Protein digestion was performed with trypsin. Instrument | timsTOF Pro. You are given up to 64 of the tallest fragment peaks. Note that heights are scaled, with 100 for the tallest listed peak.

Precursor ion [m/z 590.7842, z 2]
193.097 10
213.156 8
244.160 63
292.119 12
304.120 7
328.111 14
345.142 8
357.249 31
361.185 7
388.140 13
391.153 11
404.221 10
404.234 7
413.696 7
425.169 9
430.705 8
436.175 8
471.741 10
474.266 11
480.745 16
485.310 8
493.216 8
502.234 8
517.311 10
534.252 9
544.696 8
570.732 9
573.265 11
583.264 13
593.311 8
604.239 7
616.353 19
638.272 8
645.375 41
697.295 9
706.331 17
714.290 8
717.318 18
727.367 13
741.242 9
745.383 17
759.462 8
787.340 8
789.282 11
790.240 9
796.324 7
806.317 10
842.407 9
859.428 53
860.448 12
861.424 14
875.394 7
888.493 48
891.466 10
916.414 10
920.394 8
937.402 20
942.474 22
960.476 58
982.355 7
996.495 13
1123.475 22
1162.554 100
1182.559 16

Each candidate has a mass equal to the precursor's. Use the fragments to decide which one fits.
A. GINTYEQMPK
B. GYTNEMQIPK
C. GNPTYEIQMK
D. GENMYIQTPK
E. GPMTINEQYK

GYTNEMQIPK, candidate B. Ion matches (b and y): 1 for A, 9 for B, 0 for C, 1 for D and 0 for E.

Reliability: very high, 99%
Matched peaks:
m/z 193.097: a2
m/z 244.160: y2
m/z 357.249: y3
m/z 436.175: b4
m/z 471.741: y8-18^2
m/z 480.745: y8^2
m/z 485.310: y4
m/z 502.234: int EMQI
m/z 616.353: y5
m/z 727.367: y6-18
m/z 745.383: y6
m/z 806.317: b7-18
m/z 842.407: y7-17
m/z 859.428: y7
m/z 920.394: b8-17
m/z 937.402: b8
m/z 942.474: y8-18
m/z 960.476: y8